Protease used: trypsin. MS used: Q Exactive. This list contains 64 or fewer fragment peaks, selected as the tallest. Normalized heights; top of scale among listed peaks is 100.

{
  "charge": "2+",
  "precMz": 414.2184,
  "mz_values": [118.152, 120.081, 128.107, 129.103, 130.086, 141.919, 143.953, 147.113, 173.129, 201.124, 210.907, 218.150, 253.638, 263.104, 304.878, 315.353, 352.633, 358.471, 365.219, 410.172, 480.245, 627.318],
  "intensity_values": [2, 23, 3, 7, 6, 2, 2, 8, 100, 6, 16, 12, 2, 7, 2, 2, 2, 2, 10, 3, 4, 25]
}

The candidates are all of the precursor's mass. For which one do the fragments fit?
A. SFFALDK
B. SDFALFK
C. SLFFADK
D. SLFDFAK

D, i.e. SLFDFAK. Ion matches (b and y): 1 for A, 1 for B, 4 for C and 6 for D.

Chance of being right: 98%
Marked peaks: a2 (173.129) | y5 (627.318) | immonium F (120.081) | y2 (218.150) | y3 (365.219) | y1 (147.113) | y1-H2O (129.103) | int(FD) (263.104) | b2 (201.124) | y1-NH3 (130.086) | y4 (480.245) | int(FDF) (410.172)